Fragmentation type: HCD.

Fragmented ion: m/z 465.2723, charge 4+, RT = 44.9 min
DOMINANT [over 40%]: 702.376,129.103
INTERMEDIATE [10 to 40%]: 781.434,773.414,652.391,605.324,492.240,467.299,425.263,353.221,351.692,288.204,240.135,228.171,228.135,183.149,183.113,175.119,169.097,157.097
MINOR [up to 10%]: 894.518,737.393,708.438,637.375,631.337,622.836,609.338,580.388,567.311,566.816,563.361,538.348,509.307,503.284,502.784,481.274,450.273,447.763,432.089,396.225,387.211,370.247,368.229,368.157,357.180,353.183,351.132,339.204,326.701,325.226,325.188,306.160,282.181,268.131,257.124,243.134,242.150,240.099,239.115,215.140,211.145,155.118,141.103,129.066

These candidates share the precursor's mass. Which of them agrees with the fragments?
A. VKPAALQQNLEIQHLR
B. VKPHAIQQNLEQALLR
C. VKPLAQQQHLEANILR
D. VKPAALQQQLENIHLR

Answer: D
Ion types: b and y; matched: 8 for A, 4 for B, 4 for C and 14 for D.

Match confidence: 99%
Assignments:
| m/z | ion |
|---|---|
| 175.119 | y1 |
| 288.204 | y2 |
| 425.263 | y3 |
| 538.348 | y4 |
| 652.391 | y5 |
| 326.701 | y5(2+) |
| 781.434 | y6 |
| 894.518 | y7 |
| 447.763 | y7(2+) |
| 228.171 | b2 |
| 325.226 | b3 |
| 467.299 | b5 |
| 580.388 | b6 |
| 708.438 | b7 |
| 502.784 | y8-H2O(2+) |
| 503.284 | y8-NH3(2+) |
| 566.816 | y9-H2O(2+) |
| 567.311 | y9-NH3(2+) |
| 631.337 | y10-NH3(2+) |
| 211.145 | b2-NH3 |
| 450.273 | b5-NH3 |
| 563.361 | b6-NH3 |
| 282.181 | b6-NH3(2+) |
| 240.135 | internal PAA |
| 353.221 | internal PAAL |
| 357.180 | internal LEN |
| 368.229 | internal KPAA |
| 609.338 | internal PAALQQ |